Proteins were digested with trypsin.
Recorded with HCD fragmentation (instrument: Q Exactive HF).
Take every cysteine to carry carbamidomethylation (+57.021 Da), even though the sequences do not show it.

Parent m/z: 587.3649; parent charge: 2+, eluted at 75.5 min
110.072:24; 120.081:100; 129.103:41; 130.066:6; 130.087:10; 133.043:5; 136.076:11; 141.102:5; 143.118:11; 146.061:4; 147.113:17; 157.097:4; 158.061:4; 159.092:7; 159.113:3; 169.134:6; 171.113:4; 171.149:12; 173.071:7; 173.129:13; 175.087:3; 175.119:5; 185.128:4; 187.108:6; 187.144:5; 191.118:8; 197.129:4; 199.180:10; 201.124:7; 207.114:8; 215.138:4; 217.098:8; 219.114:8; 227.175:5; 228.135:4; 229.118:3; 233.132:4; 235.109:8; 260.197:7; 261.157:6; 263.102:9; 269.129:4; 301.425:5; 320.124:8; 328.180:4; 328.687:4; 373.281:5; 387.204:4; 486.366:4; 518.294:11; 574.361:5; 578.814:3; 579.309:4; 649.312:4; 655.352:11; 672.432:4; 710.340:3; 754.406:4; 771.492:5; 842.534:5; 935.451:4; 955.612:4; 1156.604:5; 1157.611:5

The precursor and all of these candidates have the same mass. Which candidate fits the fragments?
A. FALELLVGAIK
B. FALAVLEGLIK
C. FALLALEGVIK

Choice B (FALAVLEGLIK).

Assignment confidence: almost certain, 99%
Peaks accounted for:
* 147.113 = y1
* 260.197 = y2
* 373.281 = y3
* 672.432 = y6
* 771.492 = y7
* 842.534 = y8
* 955.612 = y9
* 219.114 = b2
* 129.103 = y1-H2O
* 130.087 = y1-NH3
* 191.118 = a2
* 120.081 = Imm-F